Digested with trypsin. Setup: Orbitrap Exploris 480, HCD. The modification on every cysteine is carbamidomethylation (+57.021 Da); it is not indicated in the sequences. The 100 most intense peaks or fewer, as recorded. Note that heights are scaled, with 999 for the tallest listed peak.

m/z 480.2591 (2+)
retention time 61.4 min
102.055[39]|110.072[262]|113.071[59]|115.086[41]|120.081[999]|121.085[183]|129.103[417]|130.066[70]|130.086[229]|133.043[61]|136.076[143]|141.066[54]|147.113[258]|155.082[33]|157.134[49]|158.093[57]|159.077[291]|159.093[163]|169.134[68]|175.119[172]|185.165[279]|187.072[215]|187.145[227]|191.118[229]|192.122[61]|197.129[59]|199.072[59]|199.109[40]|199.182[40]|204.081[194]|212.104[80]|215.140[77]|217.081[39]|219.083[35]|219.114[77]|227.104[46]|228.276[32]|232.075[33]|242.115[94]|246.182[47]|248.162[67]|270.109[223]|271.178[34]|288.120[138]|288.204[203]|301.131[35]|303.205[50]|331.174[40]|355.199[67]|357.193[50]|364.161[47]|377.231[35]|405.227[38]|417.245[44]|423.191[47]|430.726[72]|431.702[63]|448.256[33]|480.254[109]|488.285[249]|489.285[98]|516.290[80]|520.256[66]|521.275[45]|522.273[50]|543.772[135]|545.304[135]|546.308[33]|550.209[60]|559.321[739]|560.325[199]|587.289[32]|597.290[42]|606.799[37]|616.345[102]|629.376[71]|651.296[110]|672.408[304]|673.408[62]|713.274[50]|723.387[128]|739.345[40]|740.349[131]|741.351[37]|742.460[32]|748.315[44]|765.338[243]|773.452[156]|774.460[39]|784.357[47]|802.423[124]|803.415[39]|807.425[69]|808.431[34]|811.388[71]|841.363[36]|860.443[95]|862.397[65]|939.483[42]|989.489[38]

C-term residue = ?
The residue is arginine (R).

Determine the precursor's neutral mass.
M = (m/z − 1.00728) × 2 = 958.504 Da.

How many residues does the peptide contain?
The peptide has 9 residues.

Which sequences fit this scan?
DATLAAELR (prob. 90%)

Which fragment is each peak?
{"102.055": "imm E", "158.093": "y1-NH3", "159.077": "a2", "175.119": "y1", "187.072": "b2", "270.109": "b3-H2O", "271.178": "y2-NH3", "288.120": "b3", "288.204": "y2", "417.245": "y3", "488.285": "y4", "489.285": "y4 isotope", "559.321": "y5", "560.325": "y5 isotope", "672.408": "y6", "673.408": "y6 isotope", "773.452": "y7", "774.460": "y7 isotope"}

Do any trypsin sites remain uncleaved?
The peptide contains none.